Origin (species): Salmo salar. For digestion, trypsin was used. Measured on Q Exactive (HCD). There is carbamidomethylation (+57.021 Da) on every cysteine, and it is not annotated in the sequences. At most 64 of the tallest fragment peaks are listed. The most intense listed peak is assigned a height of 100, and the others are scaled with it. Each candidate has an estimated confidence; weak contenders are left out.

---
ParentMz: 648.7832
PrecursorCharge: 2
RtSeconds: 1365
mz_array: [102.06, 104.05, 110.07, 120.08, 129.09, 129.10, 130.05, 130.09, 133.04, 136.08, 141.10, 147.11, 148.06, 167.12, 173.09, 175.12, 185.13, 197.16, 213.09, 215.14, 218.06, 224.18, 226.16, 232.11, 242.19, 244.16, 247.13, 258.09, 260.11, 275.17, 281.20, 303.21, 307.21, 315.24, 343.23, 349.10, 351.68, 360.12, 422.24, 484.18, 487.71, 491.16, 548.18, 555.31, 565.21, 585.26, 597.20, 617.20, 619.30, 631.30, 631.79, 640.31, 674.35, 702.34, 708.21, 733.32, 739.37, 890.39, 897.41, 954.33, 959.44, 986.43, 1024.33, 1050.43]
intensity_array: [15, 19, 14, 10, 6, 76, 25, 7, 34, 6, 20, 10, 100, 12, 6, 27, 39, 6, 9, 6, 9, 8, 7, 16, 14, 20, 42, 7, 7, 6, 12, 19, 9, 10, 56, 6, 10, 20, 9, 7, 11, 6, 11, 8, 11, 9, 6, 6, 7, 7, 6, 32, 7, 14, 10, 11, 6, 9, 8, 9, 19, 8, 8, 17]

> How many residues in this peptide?
11 residues in total.

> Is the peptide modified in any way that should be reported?
Yes. To be listed: oxidation on M6.

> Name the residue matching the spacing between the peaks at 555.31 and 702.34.
Here the gap is 147.03, a match for methionine (M) with oxidation with its residue mass of 147.04.

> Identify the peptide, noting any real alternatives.
KITPDM(ox)MGCVE
Assignment confidence: 98%

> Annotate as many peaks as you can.
ion	m/z
y1	148.06
y2	247.13
y8	954.33
b2	242.19
b3	343.23
b5	555.31
b6	702.34
b6^2	351.68
b9	1050.43
y1-H2O	130.05
b2-H2O	224.18
a3	315.24
int(MGC)	349.10
int(PDM(ox))	360.12
int(PDM(ox)M)	491.16
int(PDM(ox)MG)	548.18
int(PDM(ox)MGC)	708.21
immonium E	102.06
immonium M	104.05
immonium C(cam)	133.04

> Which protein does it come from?
Hemopexin (hpxb, A0A1S3MVQ2), residues 430 to 440.